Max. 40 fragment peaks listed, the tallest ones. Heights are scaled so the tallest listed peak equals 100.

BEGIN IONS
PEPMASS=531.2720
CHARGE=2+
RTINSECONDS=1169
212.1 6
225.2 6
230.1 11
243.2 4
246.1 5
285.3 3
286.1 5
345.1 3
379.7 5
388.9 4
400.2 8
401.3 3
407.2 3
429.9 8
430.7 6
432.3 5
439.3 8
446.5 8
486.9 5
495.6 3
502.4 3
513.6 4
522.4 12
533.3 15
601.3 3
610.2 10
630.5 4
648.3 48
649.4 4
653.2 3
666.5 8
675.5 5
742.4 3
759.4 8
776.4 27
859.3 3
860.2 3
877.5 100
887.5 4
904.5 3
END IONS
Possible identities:
* AITQDTWAR - firm, 99%
Mods: none | Elemental formula: C46H72N14O15 | Calculated mass: 1060.5302 Da | Bonds covered: 7 of 8 | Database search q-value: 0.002 | Protein match: Cuticle collagen 19 (col-19, P18835) | Organism: Caenorhabditis elegans
Peak assignments:
y(2)+ 246.1
b(3)+ 286.1
y(3)+ 432.3
y(7)++ 439.3
parent-H2O++ 522.4
y(4)+ 533.3
y(5)+ 648.3
y(5)+ M+1 649.4
y(6)-NH3+ 759.4
y(6)+ 776.4
y(7)+ 877.5
b(8)+ 887.5

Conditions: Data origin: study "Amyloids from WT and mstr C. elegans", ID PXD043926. organism=Caenorhabditis elegans. Sample details: strain: N2; genotype: wild type; material: whole worms; time: young adult; extract: amyloid enrichment (water-recovered, NaCl-precipitated insoluble fraction). Peptides were produced with trypsin as the protease. Which instrument and fragmentation? Orbitrap Fusion Lumos and HCD. Fragment masses are of low resolution, good to about 0.5 m/z.